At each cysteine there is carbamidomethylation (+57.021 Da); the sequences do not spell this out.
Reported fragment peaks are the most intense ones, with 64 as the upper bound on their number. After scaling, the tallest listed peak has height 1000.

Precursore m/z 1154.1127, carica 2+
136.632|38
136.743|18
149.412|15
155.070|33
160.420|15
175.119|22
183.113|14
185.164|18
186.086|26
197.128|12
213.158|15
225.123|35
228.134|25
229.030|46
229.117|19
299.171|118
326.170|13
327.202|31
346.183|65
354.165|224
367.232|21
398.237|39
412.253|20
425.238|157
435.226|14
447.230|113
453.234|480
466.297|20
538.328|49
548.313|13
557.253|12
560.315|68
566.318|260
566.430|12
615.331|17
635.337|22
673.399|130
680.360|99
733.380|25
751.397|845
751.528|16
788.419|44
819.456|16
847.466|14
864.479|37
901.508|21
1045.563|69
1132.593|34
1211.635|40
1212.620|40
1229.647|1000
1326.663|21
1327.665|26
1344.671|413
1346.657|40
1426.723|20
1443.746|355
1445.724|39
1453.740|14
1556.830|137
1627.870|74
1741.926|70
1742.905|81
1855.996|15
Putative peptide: [Gln->pyro-Glu]-QLEVINAIVDPSGSLDLLTGNR
Reliability: almost certain, 99%
Mods: cyclisation to pyroglutamate on the N-terminus
Chemical formula: C100H167N27O35
Calculated monoisotopic mass: 2306.2118 Da
Precursor mass error: -0.4 ppm
Bonds covered: 18 of 21
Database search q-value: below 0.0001
Taxon: Homo sapiens
Precursor neutral mass: 2306.211 Da
Annotation: 175.119 y1; 185.164 int(VI-CO); 186.086 int(NA); 197.128 a2; 213.158 int(VI); 225.123 b2; 228.134 int(IN); 229.117 int(EV); 299.171 int(INA); 326.170 a3; 327.202 int(VIN); 346.183 y3; 354.165 b3; 398.237 int(VINA); 412.253 int(INAI); 425.238 a4; 435.226 b4-H2O; 447.230 y4; 453.234 b4; 557.253 int(PSGSLD); 560.315 y5; 566.318 b5; 615.331 y12^2; 673.399 y6; 680.360 b6; 733.380 b7-H2O; 751.397 b7; 788.419 y7; 864.479 b8; 901.508 y8; 1045.563 y10; 1132.593 y11; 1211.635 y12-H2O; 1212.620 y12-NH3; 1229.647 y12; 1326.663 y13-H2O; 1327.665 y13-H2O isotope; 1344.671 y13; 1426.723 y14-NH3; 1443.746 y14; 1556.830 y15; 1627.870 y16

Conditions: organism=Homo sapiens. The sample: material: frontal cortex; clinical group: Alzheimer's disease. The enzyme used for digestion was trypsin. Instrument and fragmentation method: Orbitrap Eclipse, HCD.